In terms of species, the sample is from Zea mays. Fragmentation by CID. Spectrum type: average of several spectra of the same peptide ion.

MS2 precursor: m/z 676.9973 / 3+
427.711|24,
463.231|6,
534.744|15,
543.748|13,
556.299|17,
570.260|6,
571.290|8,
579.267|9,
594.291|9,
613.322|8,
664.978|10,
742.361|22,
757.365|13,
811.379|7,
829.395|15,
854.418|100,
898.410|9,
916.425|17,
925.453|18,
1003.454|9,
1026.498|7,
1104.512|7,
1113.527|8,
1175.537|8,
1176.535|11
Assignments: {"y4": 571.290, "y5": 757.365, "y6": 854.418, "y6++": 427.711, "y7": 925.453, "y7++": 463.231, "y8": 1026.498, "y9": 1113.527, "b5": 556.299, "b6": 613.322, "b7": 742.361, "b8": 829.395, "b9": 916.425, "b10": 1003.454, "b11": 1104.512, "b12": 1175.537, "b8-H2O": 811.379, "b9-H2O": 898.410, "b11-H2O++": 543.748, "b12-H2O++": 579.267, "b12 13C": 1176.535}
Possible identities:
1. KQDAIGESSSTAPWTWHK - 0.99
Molecular formula: C90H133N25O29; Calculated monoisotopic mass: 2027.9701 Da; Bonds covered: 10 of 17; Residues whose order the peaks leave open: K1-I5, T15-K18